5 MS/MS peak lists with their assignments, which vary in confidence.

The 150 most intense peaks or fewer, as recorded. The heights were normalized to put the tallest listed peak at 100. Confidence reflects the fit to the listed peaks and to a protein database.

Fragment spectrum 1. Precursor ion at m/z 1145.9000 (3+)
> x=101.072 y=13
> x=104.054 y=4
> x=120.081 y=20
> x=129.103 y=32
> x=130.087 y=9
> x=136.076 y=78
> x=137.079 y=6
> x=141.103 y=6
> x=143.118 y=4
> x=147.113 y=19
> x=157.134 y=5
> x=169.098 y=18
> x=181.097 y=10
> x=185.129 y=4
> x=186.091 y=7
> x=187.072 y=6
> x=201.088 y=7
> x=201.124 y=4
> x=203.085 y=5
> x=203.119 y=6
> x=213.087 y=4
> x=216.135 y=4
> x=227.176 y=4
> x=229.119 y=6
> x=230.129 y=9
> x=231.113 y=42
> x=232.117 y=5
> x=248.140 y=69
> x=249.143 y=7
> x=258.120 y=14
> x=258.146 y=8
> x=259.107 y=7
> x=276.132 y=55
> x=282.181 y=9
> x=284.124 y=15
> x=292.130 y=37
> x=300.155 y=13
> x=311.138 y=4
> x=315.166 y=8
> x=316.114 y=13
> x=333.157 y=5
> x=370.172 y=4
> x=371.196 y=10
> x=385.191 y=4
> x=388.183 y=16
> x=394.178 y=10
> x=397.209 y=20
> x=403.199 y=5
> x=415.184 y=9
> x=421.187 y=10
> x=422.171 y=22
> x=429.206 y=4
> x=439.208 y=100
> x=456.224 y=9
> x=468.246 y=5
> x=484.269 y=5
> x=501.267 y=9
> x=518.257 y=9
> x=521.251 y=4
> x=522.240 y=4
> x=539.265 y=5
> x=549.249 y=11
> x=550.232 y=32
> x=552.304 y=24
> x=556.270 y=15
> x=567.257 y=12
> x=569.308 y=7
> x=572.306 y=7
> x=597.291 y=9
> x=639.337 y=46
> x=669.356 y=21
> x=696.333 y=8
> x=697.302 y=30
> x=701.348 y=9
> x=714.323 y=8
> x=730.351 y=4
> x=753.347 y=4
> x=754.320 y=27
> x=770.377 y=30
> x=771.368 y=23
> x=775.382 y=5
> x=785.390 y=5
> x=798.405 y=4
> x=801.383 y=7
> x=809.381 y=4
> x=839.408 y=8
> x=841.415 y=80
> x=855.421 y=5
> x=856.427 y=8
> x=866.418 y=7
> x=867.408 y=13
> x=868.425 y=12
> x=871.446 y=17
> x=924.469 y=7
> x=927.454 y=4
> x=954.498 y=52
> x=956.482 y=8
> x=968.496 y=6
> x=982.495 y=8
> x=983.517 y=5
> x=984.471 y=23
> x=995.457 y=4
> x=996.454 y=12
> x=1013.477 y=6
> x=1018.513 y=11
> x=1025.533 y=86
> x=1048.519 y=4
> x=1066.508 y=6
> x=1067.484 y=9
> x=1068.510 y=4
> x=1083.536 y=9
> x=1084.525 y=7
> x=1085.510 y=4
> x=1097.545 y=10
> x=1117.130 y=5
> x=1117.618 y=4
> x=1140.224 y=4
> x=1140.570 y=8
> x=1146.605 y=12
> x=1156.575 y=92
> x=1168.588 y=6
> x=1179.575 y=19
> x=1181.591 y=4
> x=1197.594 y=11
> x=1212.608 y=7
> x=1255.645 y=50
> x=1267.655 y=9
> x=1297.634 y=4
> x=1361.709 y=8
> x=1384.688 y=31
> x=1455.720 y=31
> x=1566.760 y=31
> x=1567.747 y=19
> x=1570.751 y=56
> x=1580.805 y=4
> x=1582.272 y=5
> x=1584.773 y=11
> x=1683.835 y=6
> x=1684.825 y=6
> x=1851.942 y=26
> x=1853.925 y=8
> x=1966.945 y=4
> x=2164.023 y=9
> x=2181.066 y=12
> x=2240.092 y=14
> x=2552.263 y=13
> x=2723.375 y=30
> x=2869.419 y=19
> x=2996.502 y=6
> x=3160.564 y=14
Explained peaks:
y(1) +K 147.113
y(4) +IYE 552.304
y(5) +S 639.337
y(6) +M 770.377
y(7) +A 841.415
y(8) +L 954.498
y(9) +A 1025.533
y(10) +M 1156.575
y(11) +V 1255.645
y(12) +E 1384.688
y(13) +A 1455.720
y(14) +D 1570.751
y(15) +I 1683.835
y(17) +PA 1851.942
y(18) +D 1966.945
y(24) 2552.263
y(27) +FGI 2869.419
b(2) +QF 276.132
b(4) +YQ 567.257
b(5) +F 714.323
b(8) +GIE 1013.477
b(10) +AI 1197.594
b(14) 1584.773
b(20) 2181.066
b(29) 3160.564
y(1)-H2O 129.103
y(1)-NH3 130.087
y(2)-H2O 258.146
b(2)-H2O 258.120
b(2)-NH3 259.107
b(3)-H2O 421.187
b(3)-NH3 422.171
b(4)-H2O 549.249
b(4)-NH3 550.232
b(5)-NH3 697.302
b(6)-NH3 754.320
b(7)-H2O 866.418
b(7)-NH3 867.408
b(8)-H2O 995.457
b(8)-NH3 996.454
b(9)-H2O 1066.508
b(9)-NH3 1067.484
b(10)-H2O 1179.575
b(14)-H2O 1566.760
b(16)-NH3++ 868.425
b(17)-H2O++ 924.469
b(20)-NH3 2164.023
a(1) 101.072
a(2) 248.140
a(4) 539.265
p-NH3+++ 1140.224
PA-CO internal 141.103
AI-CO internal 157.134
PA internal 169.098
AI internal 185.129
DA internal 187.072
EA internal 201.088
SI internal 201.124
MA internal 203.085
DP internal 213.087
SK internal 216.135
ID internal 229.119
PAI internal 282.181
DPA internal 284.124
YQ internal 292.130
GIE internal 300.155
FY internal 311.138
DAE internal 316.114
QFG internal 333.157
GIEA internal 371.196
GSKD internal 388.183
DPAI internal 397.209
LAMS internal 403.199
DAEV internal 415.184
PAIDA internal 468.246
PAIDAE internal 597.291
immonium M 104.054
immonium F 120.081
immonium Y 136.076
immonium Y 13C 137.079
a(2) 13C 249.143
y(15) 13C 1684.825
Possible sequences:
1. QFYQFGIEAIGSKDPAIDAEVMALAMSIYEK (confidence 0.99)

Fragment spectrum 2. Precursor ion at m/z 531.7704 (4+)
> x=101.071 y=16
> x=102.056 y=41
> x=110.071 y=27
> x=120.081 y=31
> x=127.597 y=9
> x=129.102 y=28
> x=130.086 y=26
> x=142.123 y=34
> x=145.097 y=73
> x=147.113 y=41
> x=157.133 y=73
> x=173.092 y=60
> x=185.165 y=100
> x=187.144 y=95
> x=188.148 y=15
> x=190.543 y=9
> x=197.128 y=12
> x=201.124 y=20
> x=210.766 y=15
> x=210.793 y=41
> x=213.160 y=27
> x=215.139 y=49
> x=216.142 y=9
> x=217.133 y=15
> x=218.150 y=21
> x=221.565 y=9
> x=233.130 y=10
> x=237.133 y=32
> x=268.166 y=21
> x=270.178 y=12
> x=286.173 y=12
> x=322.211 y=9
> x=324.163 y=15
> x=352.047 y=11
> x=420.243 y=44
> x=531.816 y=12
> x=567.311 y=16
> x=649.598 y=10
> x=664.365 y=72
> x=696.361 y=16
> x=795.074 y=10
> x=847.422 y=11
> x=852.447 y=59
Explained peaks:
y(1) +K 147.113
y(2) +A 218.150
y(4) +TT 420.243
y(5) +F 567.311
y(6) +P 664.365
b(2) +IT 215.139
b(3) +A 286.173
y(1)-H2O 129.102
y(1)-NH3 130.086
y(2)-NH3 201.124
b(2)-H2O 197.128
b(3)-H2O 268.166
a(2) 187.144
immonium E 102.056
immonium H 110.071
immonium F 120.081
a(2) 13C 188.148
b(2) 13C 216.142
Possible sequences:
1. ITALSVHVHDEEEPFTTAK (confidence 0.90)

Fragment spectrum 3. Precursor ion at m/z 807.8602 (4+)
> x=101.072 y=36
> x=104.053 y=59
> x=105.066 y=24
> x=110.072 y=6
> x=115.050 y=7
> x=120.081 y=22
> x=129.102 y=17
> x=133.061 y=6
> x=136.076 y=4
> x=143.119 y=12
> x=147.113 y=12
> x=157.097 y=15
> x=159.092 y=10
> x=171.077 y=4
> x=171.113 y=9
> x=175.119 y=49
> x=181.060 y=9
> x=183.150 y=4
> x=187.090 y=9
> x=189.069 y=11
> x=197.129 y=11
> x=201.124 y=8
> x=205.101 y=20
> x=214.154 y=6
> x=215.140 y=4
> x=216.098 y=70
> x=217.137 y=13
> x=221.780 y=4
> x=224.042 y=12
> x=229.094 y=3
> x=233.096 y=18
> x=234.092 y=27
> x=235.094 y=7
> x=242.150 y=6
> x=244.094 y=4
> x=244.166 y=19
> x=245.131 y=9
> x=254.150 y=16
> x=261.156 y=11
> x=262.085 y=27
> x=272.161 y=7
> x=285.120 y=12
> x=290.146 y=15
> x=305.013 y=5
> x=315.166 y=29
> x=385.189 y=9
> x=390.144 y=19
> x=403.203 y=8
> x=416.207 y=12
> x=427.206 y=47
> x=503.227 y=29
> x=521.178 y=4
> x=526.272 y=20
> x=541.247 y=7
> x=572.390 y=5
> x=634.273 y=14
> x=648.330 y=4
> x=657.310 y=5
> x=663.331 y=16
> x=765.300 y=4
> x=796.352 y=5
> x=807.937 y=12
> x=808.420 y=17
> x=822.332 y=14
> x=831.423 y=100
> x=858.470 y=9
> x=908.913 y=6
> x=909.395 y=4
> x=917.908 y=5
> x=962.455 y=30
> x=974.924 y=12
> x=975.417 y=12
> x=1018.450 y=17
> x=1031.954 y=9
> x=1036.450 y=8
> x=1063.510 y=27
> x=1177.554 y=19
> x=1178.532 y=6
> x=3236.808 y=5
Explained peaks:
y(1) +R 175.119
y(2) +D 290.146
y(3) +H 427.206
y(4) +V 526.272
y(5) +H 663.331
y(5)+++ 221.780
y(7) +PA 831.423
y(7)++ 416.207
y(8) +M 962.455
y(9) +T 1063.510
y(10) +N 1177.554
y(13)++ +NNW 796.352
y(16)++ +DQN 974.924
y(23)+++ 909.395
b(2) +SC[+71.0371] 262.085
b(3) +Q 390.144
b(4) +L 503.227
b(5) +M 634.273
b(6) +M 765.300
b(7) +G 822.332
b(9) +IT 1036.450
y(3)-H2O++ 205.101
y(15)-NH3++ 908.913
b(9)-H2O 1018.450
a(2) 234.092
GI-CO internal 143.119
GI internal 171.113
MG internal 189.069
IT-H2O internal 197.129
QL-CO internal 214.154
IT internal 215.140
NT internal 216.098
LM-CO internal 217.137
NN internal 229.094
TM internal 233.096
QL internal 242.150
DQ internal 244.094
LM internal 245.131
GIT-H2O internal 254.150
GIT internal 272.161
MGIT internal 403.203
PAHVHD internal 657.310
immonium Q 101.072
immonium M 104.053
immonium H 110.072
immonium W 159.092
a(2) 13C 235.094
y(16)++ 13C 975.417
Possible sequences:
1. SC[+71.0371]QLMMGITMLDQNNNWNTMPAHVHDR (confidence 0.90)

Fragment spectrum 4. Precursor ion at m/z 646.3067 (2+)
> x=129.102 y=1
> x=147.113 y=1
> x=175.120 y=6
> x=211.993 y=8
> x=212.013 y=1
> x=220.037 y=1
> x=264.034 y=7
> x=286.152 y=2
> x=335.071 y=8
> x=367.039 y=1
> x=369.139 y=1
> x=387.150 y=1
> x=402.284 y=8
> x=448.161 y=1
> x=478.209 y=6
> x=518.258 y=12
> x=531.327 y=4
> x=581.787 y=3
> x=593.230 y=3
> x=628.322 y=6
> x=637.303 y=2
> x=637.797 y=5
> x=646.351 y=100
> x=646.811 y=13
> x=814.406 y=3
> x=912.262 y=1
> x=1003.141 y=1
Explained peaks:
y(1) +R 175.120
y(3) +C[+71.0371]E 478.209
y(9)++ 581.787
b(2) +ER 286.152
b(7) 814.406
p-H2O++ 637.303
p-NH3++ 637.797
Possible sequences:
1. ERLGKDDC[+71.0371]ER (confidence 0.90)

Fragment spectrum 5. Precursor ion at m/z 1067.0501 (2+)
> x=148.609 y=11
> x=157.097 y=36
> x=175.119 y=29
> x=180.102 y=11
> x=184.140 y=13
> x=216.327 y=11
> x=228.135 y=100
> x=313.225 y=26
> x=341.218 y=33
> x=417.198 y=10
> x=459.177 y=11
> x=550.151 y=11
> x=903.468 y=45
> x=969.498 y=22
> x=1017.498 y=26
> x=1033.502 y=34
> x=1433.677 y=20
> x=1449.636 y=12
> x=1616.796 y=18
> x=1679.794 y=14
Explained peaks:
y(1) +R 175.119
y(9) 1017.498
y(13) 1433.677
y(15) +M[Oxidation]V 1679.794
b(2) +GV 157.097
b(3) +A 228.135
b(4) +I 341.218
a(4) 313.225
SSEL internal 417.198
Possible sequences:
1. GVAIIM[Oxidation]VSSELPEILGMSDR (confidence 0.70)
2. GVAIIMVSSELPEILGM[Oxidation]SDR (confidence 0.20)

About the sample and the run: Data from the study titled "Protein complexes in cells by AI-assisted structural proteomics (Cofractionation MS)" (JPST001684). The sample was prepared from Bacillus subtilis subsp. subtilis str. 168. Enzyme: trypsin. Acquired on Q Exactive.